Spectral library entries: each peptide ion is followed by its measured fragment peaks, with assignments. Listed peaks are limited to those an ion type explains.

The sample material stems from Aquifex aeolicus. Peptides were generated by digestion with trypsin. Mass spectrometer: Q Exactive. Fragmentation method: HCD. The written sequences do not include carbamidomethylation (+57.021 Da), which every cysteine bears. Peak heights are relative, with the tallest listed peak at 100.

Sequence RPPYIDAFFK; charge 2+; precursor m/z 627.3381
{294.181, 63} y2,
{407.220, 9} b7++,
{441.247, 13} y3,
{512.286, 28} y4,
{618.826, 22} p-NH3++,
{742.387, 79} b6,
{813.423, 63} b7,
{932.501, 36} a8,
{960.495, 100} b8,
{1079.568, 37} a9,
{1097.555, 16} y9,
{1107.560, 36} b9
Estimated probability: 0.99

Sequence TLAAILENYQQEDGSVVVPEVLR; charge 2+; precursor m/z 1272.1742
{175.119, 6} y1,
{215.138, 3} b2,
{256.166, 2} internal LAA,
{286.176, 7} b3,
{288.203, 4} y2,
{339.203, 5} b4-H2O,
{357.213, 15} b4,
{387.271, 5} y3,
{442.303, 3} a5,
{452.286, 6} b5-H2O,
{470.298, 10} b5,
{565.372, 3} b6-H2O,
{583.384, 4} b6,
{596.341, 3} y5-NH3,
{613.367, 100} y5,
{694.415, 3} b7-H2O,
{809.447, 3} b8-NH3,
{811.504, 14} y7,
{910.570, 5} y8,
{972.504, 3} b9-NH3,
{989.530, 5} b9,
{1054.625, 11} y10,
{1169.654, 7} y11,
{1298.697, 9} y12,
{1409.740, 3} y13-NH3,
{1426.750, 9} y13,
{1536.797, 2} y14-H2O,
{1537.782, 4} y14-NH3,
{1554.810, 10} y14,
{1717.881, 8} y15,
{1960.973, 10} y17,
{2074.054, 10} y18
Estimated probability: 0.99

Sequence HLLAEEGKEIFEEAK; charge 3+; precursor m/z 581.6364
{157.133, 46} internal LA-CO,
{185.128, 30} internal LA,
{186.124, 28} internal GK,
{201.123, 31} y2-NH3,
{218.151, 82} y2,
{223.155, 79} a2,
{251.150, 100} b2,
{347.192, 29} y3,
{435.272, 29} b4,
{495.256, 21} b9-H2O++,
{504.263, 29} b9++,
{564.314, 33} b5,
{623.304, 72} y5,
{693.358, 30} b6,
{736.386, 38} y6,
{746.881, 48} y13++,
{750.377, 37} b7,
{803.418, 23} y14++,
{865.435, 55} y7
Estimated probability: 0.99

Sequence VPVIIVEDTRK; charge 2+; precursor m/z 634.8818
{169.134, 42} a2,
{197.128, 96} b2,
{296.196, 51} b3,
{310.212, 40} internal PVI,
{381.285, 16} a4,
{404.260, 45} y3,
{409.280, 42} b4,
{423.294, 24} internal PVII,
{487.286, 13} y8++,
{494.372, 8} a5,
{519.285, 9} y4,
{522.364, 16} b5,
{576.342, 6} y10-H2O++,
{585.348, 91} y10++,
{648.331, 28} y5,
{747.396, 75} y6,
{843.449, 7} y7-NH3,
{860.483, 100} y7,
{973.567, 77} y8,
{1072.633, 47} y9,
{1169.677, 14} y10
Estimated probability: 0.99

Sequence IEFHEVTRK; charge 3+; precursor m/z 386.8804
{215.140, 47} a2,
{243.135, 16} b2,
{303.215, 22} y2,
{385.221, 100} y6++,
{404.264, 17} y3,
{414.177, 25} internal EFH,
{458.752, 42} y7++,
{503.331, 32} y4,
{514.271, 73} y8-H2O++,
{523.274, 50} y8++,
{632.373, 82} y5
Estimated probability: 0.99